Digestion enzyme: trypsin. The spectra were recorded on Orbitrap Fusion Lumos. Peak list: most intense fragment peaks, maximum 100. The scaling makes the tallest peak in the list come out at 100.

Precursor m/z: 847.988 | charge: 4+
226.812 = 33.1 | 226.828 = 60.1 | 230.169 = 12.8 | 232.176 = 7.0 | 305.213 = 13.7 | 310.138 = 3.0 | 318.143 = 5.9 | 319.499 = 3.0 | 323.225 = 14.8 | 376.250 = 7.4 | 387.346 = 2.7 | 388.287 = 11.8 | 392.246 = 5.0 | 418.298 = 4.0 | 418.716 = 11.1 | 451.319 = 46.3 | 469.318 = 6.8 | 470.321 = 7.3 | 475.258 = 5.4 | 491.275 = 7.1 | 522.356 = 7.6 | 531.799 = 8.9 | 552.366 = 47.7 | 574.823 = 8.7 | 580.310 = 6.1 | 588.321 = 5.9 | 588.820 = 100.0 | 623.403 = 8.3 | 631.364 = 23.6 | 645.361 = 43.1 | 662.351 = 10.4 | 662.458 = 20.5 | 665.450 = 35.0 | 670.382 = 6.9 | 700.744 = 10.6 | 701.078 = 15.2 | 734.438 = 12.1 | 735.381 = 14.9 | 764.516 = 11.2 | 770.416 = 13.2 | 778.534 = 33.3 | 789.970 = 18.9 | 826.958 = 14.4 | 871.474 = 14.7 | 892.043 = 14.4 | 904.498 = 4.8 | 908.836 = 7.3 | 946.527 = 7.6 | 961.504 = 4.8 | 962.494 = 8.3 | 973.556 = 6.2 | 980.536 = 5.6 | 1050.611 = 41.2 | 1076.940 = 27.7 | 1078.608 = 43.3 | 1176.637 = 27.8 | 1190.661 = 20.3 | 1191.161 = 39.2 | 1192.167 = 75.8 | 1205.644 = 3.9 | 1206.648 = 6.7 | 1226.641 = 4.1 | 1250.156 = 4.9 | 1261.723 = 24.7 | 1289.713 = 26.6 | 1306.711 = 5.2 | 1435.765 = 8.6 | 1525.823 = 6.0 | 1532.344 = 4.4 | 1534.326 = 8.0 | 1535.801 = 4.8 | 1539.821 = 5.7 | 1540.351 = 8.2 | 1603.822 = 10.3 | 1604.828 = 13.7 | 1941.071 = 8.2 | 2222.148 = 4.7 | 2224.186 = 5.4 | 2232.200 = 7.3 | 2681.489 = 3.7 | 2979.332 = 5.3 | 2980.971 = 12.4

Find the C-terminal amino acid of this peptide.
Lysine (K).

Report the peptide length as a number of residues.
It contains 21 residues.

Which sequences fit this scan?
* [+304.2071]-DRMEILNIPGYTENDK[+304.2071]LLITK[+304.2071] | 0.99

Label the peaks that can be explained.
whole tag (305.213), int PGY (318.143), a1 (392.246), b4 2+ (418.716), y1 (451.319), b5 2+ (475.258), b6 2+ (531.799), y2 (552.366), b7-NH3 2+ (580.310), b7 2+ (588.820), b8 2+ (645.361), y6 2+ (662.458), y3 (665.450), y13 3+ (700.744), y13 3+ isotope (701.078), y4 (778.534), y10 2+ (892.043), b18 3+ (908.836), b19 3+ (946.527), y13 2+ (1050.611), b7 (1176.637), a8 (1261.723), b8 (1289.713)

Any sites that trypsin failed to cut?
2, after R2 and K16.